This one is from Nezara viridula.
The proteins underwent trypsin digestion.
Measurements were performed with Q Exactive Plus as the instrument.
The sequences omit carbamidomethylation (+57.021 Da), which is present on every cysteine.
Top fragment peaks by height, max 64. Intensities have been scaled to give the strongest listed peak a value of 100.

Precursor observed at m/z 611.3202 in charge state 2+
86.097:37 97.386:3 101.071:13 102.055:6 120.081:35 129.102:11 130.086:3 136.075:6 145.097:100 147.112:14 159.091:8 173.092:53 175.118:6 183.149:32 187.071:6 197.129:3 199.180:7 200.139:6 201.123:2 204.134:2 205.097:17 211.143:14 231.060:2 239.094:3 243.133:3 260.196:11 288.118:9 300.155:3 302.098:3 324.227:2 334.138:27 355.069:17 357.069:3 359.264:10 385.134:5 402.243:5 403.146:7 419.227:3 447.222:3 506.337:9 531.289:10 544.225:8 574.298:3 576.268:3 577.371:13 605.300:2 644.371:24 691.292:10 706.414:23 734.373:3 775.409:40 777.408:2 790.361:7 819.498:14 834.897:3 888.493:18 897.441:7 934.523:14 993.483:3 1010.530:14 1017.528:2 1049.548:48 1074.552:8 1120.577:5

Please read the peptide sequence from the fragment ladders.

The neutral mass is 1220.626 Da for the 2+ precursor at m/z 611.3202.

Start at 19.018 (water plus a proton) and follow the y series from the C-terminus:
y1 147.112: +128.094 = K
y2 260.196: +113.084 = L/I
y3 359.264: +99.068 = V
y4 506.337: +147.073 = F
y5 577.371: +71.034 = A
y6 706.414: +129.043 = E
y7 819.498: +113.084 = L/I
y8 934.523: +115.025 = D
y9 1049.548: +115.025 = D
y10 1120.577: +71.029 = A
Going from the last y ion to the whole peptide (MH+): 101.06 = T

The b ladder begins at 1.007 (a proton) and is read from the N-terminus:
b2 173.092: +172.085 = a gap consistent with A + T
b3 288.118: +115.026 = D
b4 403.146: +115.028 = D

Result: TADDLEAFVLK, 1220.629 Da (calculated). These steps cannot tell L from I.

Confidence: 99%
Annotated peaks:
  86.097 imm(L/I)
  102.055 imm(E)
  120.081 imm(F)
  129.102 y1-H2O
  130.086 y1-NH3
  145.097 a2
  147.112 y1
  173.092 b2
  187.071 int AD
  231.060 int DD
  243.133 int LE
  260.196 y2
  288.118 b3
  302.098 int ADD
  359.264 y3
  385.134 b4-H2O
  403.146 b4
  447.222 int EAFV
  506.337 y4
  577.371 y5
  706.414 y6
  819.498 y7
  934.523 y8
  1049.548 y9
  1120.577 y10